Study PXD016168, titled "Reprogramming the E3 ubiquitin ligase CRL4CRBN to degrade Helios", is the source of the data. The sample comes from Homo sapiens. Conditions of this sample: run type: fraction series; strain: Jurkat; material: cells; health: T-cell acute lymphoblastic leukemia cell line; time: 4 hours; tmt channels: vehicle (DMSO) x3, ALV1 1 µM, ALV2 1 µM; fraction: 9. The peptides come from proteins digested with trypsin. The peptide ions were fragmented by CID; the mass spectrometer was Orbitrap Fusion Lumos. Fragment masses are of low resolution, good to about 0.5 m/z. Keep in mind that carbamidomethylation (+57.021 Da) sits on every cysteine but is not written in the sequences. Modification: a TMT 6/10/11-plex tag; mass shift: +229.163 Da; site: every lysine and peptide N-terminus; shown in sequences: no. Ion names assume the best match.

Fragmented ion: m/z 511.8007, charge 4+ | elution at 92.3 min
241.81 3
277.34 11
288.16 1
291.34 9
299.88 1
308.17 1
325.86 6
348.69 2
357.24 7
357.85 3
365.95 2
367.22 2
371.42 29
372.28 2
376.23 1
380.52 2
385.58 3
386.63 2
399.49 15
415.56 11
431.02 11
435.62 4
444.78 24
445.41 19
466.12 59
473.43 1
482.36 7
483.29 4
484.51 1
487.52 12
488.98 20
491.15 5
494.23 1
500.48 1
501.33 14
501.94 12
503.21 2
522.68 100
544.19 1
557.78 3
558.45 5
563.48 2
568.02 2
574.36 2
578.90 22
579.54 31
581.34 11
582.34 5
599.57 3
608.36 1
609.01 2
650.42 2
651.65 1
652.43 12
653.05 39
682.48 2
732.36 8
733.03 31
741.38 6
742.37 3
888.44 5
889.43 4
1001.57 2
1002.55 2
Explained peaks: 241.81 b(2)^2+, 291.34 b(3)^2+, 367.22 b(1), 371.42 b(4)^2+, 415.56 y(5)^2+, 444.78 b(5)^2+, 466.12 y(6)^2+, 482.36 b(2), 488.98 y(10)^3+, 501.33 b(6)^2+, 522.68 y(7)^2+, 557.78 b(7)^2+, 574.36 y(3), 578.90 y(8)^2+, 581.34 b(3), 582.34 b(3) 13C, 652.43 y(9)^2+, 732.36 y(10)^2+, 741.38 b(4), 742.37 b(4) 13C, 888.44 b(5), 1001.57 b(6)
Top hit: HDVCFLITVRPTK
Certainty: secure
PTMs: only the fixed ones
Formula: C87[13C]8H156N22[15N]2O23S
Monoisotopic mass: 2043.1705 Da
Explained intensity: 58%
Bonds covered: 9 of 12
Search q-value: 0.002
Source protein: RNA helicase aquarius (AQR, O60306)
Organism: Homo sapiens
Observed mass: 2043.174 Da